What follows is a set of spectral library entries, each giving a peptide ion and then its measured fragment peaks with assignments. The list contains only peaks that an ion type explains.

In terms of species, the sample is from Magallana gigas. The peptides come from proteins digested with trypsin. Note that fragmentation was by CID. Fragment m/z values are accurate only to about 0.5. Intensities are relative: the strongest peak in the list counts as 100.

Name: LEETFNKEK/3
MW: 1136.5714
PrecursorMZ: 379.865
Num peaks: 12
129.1 2 y1-18
147.1 2 y1
215.1 17 a2
243.2 18 b2
333.3 3 y5^2
374.0 2 parent-18^3
448.5 100 y7^2
473.3 2 b4
504.1 56 y8-18^2
513.1 93 y8^2
518.4 5 y4
519.2 1 y4 isotope
Chance of being right: 99%